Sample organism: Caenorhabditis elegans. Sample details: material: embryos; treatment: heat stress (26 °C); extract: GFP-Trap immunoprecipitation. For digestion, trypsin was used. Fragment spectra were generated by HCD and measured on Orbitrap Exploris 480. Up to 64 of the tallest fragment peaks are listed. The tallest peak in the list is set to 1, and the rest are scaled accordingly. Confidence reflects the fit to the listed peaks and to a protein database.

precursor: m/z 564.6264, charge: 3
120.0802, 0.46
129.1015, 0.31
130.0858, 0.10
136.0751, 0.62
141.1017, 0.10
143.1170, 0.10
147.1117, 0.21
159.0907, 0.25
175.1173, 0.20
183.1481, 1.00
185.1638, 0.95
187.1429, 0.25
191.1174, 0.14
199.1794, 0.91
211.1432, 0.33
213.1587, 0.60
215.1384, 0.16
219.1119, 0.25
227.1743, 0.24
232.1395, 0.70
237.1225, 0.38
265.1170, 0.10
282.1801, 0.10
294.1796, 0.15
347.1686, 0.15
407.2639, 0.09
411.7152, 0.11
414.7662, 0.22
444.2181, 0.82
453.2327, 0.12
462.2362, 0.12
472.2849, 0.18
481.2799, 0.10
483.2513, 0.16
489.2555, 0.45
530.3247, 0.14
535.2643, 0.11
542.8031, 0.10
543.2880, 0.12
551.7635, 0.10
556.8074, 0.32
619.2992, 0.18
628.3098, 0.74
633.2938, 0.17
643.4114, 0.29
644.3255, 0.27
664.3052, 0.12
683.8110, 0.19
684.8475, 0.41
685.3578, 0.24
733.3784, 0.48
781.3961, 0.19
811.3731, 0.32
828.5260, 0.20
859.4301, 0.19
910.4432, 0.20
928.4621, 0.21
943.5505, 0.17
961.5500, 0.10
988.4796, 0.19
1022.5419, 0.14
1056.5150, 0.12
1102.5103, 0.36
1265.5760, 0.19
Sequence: VLLTYNEDEAHLFK
Match probability: 99%
Alternatives: -
Modified residues: none
Mass error: +0.4 ppm
Matched intensity: 28%
Bond coverage: 9 of 13
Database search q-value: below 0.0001
Protein: DNA-directed RNA polymerase subunit beta (rpc-2, Q27492)
Residues: 890-903
Explained peaks:
  120.08 imm. F
  129.10 y1-H2O+
  130.09 y1-NH3+
  136.08 imm. Y
  147.11 y1+
  185.16 a2+
  213.16 b2+
  294.18 y2+
  407.26 y3+
  551.76 y9++
  633.29 y10++
  683.81 y11++
  859.43 y7+
  988.48 y8+
  1102.51 y9+
  1265.58 y10+